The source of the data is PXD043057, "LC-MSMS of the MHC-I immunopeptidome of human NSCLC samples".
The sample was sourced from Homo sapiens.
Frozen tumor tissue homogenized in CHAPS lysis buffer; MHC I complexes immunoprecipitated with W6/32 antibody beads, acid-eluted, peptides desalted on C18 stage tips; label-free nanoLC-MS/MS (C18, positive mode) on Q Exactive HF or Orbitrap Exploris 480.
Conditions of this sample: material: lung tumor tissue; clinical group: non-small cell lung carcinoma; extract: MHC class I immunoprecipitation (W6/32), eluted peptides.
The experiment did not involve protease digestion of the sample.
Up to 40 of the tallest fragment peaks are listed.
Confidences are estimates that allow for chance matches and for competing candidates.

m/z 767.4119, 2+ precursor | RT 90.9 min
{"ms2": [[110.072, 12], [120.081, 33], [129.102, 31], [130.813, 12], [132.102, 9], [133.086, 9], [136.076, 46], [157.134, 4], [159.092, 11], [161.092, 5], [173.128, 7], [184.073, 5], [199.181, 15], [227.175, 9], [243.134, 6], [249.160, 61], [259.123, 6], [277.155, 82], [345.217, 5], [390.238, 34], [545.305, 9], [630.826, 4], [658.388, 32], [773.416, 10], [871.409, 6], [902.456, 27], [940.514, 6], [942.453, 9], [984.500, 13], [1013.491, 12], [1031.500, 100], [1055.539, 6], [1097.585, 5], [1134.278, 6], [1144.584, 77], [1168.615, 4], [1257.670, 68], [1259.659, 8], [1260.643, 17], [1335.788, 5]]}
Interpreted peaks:
y_2	161.09
y_5	545.31
y_6	658.39
y_7	773.42
y_8	902.46
y_9	1031.50
y_10	1144.58
y_11	1257.67
b_2	277.16
b_3	390.24
b_10	1260.64
b_10++	630.83
y_9-H2O	1013.49
a_2	249.16
internal LL-CO	199.18
internal LL	227.18
internal IE	243.13
immonium Y	136.08
Suggested sequence: YLLIEEDIRDLAA
How sure: 0.99
Alternatives: -
Modifications: none | Calculated mass: 1532.8086 Da | Bond coverage: 9 of 12 | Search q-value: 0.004 | From protein: Deoxynucleotidyltransferase terminal-interacting protein 1 (DNTTIP1, Q9H147) | Species: Homo sapiens | Order not fixed by the main ion series: Y1-L2, R9-D10